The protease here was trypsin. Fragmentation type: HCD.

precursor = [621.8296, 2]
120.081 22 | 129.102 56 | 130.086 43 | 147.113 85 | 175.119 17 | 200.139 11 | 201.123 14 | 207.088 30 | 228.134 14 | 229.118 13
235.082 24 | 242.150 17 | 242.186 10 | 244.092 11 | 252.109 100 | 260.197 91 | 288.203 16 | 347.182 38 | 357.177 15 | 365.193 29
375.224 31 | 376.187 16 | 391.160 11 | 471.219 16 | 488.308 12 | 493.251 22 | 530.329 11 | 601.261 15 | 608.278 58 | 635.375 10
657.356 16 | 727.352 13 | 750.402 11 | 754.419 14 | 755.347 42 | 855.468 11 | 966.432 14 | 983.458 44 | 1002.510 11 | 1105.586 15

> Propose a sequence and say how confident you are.
HNLQDFIN[Deamidated]IK, 0.99

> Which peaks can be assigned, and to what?
147.113 = y1, 260.197 = y2, 375.224 = y3, 488.308 = y4, 635.375 = y5, 750.402 = y6, 1105.586 = y9, 252.109 = b2, 365.193 = b3, 493.251 = b4, 608.278 = b5, 755.347 = b6, 983.458 = b8, 129.102 = y1-18, 130.086 = y1-17, 242.186 = y2-18, 235.082 = b2-17, 347.182 = b3-18, 966.432 = b8-17, 727.352 = a6, 200.139 = internal-NL-28, 201.123 = internal-IN[Deamidated]-28, 228.134 = internal-NL, 229.118 = internal-IN[Deamidated], 242.150 = internal-LQ, 244.092 = internal-QD, 357.177 = internal-LQD, 376.187 = internal-DFI, 391.160 = internal-QDF, 471.219 = internal-NLQD, 120.081 = immonium F

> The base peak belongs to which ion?
m/z 252.109 is b2: the first 2 residues (HN), charge 1+.

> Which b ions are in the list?
b2, b3, b4, b5, b6 and b8.

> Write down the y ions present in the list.
y1, y2, y3, y4, y5, y6 and y9.

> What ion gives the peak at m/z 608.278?
Peak at m/z 608.278, assigned b5: the first 5 residues (HNLQD), charge 1+.